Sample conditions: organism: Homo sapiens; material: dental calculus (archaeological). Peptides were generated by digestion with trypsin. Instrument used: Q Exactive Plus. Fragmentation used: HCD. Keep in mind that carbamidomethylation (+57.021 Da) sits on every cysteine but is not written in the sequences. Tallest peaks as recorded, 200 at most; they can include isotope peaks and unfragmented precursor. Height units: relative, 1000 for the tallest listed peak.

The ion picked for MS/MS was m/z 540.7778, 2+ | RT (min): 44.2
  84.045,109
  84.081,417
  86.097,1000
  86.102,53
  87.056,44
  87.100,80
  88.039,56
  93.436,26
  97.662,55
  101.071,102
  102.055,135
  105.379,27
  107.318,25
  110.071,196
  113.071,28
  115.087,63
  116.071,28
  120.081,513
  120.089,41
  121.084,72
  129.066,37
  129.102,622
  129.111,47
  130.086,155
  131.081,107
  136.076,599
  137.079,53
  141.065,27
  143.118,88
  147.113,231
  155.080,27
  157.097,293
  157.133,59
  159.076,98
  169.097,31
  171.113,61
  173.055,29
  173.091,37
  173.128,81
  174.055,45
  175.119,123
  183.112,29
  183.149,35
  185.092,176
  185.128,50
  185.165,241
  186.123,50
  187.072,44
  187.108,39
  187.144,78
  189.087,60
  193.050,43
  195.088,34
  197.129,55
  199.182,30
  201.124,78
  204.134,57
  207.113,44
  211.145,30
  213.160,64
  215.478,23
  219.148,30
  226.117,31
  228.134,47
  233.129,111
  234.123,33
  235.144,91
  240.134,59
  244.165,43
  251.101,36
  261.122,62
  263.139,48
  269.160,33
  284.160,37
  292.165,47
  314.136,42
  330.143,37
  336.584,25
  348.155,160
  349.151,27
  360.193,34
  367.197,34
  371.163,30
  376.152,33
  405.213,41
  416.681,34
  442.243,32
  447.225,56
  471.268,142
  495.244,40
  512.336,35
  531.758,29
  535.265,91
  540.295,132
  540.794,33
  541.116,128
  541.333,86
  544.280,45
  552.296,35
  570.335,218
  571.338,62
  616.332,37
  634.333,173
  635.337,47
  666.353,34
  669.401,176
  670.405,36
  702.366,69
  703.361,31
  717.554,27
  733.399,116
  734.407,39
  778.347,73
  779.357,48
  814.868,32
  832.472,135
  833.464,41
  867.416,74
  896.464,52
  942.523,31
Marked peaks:
immonium N 87.056
immonium Y 136.076
immonium Y isotope 137.079
a2 157.097
y1 175.119
b2 185.092
b3-18 330.143
b3 348.155
b4 447.225
y4-64 471.268
y4 535.265
y5-64 570.335
y5-64 isotope 571.338
y5 634.333
y5 isotope 635.337
y6-64 669.401
y6-64 isotope 670.405
y6 733.399
y6 isotope 734.407
y7-64 832.472
y7 896.464
First choice: SPYVVVNM[Oxidation]R, probability 0.60